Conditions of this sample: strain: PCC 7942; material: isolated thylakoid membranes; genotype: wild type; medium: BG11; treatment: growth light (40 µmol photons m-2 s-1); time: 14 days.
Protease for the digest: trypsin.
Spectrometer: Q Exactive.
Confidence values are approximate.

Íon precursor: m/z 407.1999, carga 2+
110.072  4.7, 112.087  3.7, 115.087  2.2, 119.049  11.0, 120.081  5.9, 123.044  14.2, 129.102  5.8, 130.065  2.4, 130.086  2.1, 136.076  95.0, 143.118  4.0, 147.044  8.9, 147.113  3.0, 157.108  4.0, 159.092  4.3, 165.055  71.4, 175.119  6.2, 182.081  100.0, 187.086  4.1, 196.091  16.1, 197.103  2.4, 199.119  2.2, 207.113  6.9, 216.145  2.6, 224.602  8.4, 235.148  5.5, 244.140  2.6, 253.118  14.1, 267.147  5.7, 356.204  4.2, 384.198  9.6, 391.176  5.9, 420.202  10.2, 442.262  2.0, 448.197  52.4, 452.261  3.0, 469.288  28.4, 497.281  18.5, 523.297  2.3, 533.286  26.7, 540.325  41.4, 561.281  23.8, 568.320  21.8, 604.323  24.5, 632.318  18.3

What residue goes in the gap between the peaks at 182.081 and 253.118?
Observed difference: 71.037. Matching residue: alanine (A). Residue mass: 71.037.

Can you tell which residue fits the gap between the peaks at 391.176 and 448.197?
The interval measures 57.021 and matches glycine (G), residue mass 57.021.

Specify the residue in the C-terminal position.
Tyrosine, Y.

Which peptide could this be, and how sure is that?
RSM(+15.99)GLAY, probability 0.98

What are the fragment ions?
* 182.081 = y1
* 136.076 = Imm-Y
* 448.197 = b4
* 533.286 = a5
* 604.323 = a6
* 561.281 = b5
* 568.320 = b6-CH4SO
* 497.281 = b5-CH4SO
* 632.318 = b6
* 253.118 = y2
* 420.202 = a4
* 384.198 = b4-CH4SO
* 224.602 = b4^2
* 391.176 = b3
* 112.087 = Imm-R-NH3
* 216.145 = a2
* 244.140 = b2

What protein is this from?
Photosystem I iron-sulfur center (psaC, Q31QV2), residues 75 to 81.